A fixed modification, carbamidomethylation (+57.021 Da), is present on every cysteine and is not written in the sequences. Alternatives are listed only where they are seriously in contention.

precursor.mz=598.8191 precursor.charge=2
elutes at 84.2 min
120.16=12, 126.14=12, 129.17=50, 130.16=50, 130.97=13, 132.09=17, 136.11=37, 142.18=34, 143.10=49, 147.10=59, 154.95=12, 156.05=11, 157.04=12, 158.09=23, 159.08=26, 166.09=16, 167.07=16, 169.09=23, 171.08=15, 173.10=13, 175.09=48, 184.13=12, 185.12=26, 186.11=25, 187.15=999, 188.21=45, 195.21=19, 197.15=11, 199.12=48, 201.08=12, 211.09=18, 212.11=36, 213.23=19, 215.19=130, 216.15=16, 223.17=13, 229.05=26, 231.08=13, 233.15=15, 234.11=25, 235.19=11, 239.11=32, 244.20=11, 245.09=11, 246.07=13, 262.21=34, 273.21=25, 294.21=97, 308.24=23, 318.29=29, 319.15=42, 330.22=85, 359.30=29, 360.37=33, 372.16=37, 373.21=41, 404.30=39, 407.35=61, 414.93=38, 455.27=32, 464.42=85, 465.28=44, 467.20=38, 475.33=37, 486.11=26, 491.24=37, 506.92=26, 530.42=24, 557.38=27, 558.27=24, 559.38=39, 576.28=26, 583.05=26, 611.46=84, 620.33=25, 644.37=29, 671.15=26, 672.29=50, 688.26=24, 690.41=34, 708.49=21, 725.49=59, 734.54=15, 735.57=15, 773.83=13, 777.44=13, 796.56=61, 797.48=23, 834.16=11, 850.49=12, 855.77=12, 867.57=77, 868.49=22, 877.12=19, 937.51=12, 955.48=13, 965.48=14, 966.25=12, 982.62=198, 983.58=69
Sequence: TLDAANFGLFK
Estimated confidence: 0.99
Also possible: none
Modified residues: none
Calculated mass: 1195.6237 Da
Backbone bonds with an ion: 9 of 10
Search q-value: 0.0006
From protein: Uncharacterized protein (FOXG_10810, A0A0J9WQE9)
Location: 69-79
Taxon: Fusarium oxysporum
Order taken from the database: T1-L2
Peak identities: 129.17 y1-H2O; 147.10 y1; 187.15 a2; 215.19 b2; 294.21 y2; 330.22 b3; 373.21 a4; 407.35 y3; 464.42 y4; 611.46 y5; 708.49 y6-NH3; 725.49 y6; 796.56 y7; 797.48 y7 isotope; 867.57 y8; 868.49 y8 isotope; 982.62 y9; 983.58 y9 isotope

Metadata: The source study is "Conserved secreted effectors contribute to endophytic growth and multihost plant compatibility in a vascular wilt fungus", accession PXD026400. The sample was prepared from Fusarium oxysporum f. sp. lycopersici 4287. The sample: strain: 4287; extract: secreted proteins, 3 kDa cutoff concentrate, in-gel trypsin digest. Proteolysis was carried out with trypsin. Data acquired on LTQ Orbitrap Elite. MS2 resolution: low (0.5 m/z tolerance).